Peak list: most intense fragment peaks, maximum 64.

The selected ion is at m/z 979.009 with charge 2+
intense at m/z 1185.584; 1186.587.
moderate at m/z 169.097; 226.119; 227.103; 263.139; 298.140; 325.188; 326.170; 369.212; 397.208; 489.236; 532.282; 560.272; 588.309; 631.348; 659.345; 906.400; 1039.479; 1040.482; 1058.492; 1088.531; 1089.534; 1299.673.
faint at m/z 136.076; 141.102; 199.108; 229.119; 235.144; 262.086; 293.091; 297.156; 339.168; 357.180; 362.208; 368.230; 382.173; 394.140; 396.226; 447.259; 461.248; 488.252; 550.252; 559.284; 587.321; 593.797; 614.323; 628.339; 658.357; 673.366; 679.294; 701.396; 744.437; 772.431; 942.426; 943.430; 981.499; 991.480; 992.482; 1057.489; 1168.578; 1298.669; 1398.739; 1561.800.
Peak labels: 992.482 is y8 | 1089.534 is y9 +P | 1186.587 is y10 +P | 593.797 is y10²⁺ | 1299.673 is y11 +L | 1398.739 is y12 +V | 1561.800 is y13 +Y | 169.097 is b2 +AP | 297.156 is b3 +Q | 396.226 is b4 +V | 559.284 is b5 +Y | 658.357 is b6 +V | 631.348 is y5-CH4SO | 1168.578 is y10-H2O | 141.102 is a2 | 368.230 is a4 | 298.140 is internal PAE | 325.188 is internal PQV | 362.208 is internal VYV | 488.252 is internal PQVY | 587.321 is internal PQVYV | 136.076 is immonium Y
Best match: APQVYVLPPPAEEM[Oxidation]TK[Carbamyl]K 0.65 / APQVYVLPPP[Oxidation]AEEMTK[Carbamyl]K 0.10 / something else 0.25
Same sequence; the site is what is uncertain.
Neutral mass: 1956.003 Da

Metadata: Peptides were generated by digestion with trypsin. Fragmentation: HCD; instrument: Q Exactive HF.